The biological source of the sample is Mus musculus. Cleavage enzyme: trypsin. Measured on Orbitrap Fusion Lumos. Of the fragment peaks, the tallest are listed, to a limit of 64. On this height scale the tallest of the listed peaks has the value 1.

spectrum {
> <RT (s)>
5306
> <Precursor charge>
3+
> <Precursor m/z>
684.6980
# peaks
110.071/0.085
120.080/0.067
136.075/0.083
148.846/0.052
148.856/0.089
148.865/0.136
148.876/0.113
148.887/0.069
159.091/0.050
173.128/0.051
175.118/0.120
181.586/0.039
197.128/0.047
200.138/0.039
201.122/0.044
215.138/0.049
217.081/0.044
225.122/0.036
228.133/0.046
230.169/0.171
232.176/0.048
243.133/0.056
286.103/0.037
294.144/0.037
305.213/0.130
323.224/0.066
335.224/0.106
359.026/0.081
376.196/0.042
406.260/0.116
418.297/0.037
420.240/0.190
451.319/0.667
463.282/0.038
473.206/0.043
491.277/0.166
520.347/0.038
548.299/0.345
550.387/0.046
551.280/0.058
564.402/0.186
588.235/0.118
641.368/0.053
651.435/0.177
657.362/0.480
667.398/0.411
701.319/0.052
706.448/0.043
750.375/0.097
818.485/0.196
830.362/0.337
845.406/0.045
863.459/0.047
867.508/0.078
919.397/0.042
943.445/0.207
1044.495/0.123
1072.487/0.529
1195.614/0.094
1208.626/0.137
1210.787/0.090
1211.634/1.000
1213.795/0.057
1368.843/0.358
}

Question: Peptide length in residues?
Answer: Number of residues: 15.

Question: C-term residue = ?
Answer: That is lysine (K).

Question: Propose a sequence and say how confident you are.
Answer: SNRDDLELELSESLK[TMTpro] (99%)

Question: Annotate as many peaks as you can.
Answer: 451.32 (y1 +K[TMTpro]), 564.40 (y2 +L), 651.44 (y3 +S), 867.51 (y5 +SE), 473.21 (b4), 588.24 (b5 +D), 701.32 (b6 +L), 830.36 (b7 +E), 943.45 (b8 +L), 1072.49 (b9 +E), 1044.50 (a9), 305.21 (cleaved tag)

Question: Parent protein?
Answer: Nuclear mitotic apparatus protein 1 (Numa1, E9Q7G0), residues 226 to 240.

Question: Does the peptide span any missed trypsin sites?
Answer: The peptide has 1, after R3.

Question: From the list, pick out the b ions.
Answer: b4, b5, b6, b7, b8 and b9.

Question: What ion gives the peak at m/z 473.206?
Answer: m/z 473.206 corresponds to b4, i.e. the first 4 residues (SNRD), charge 1+.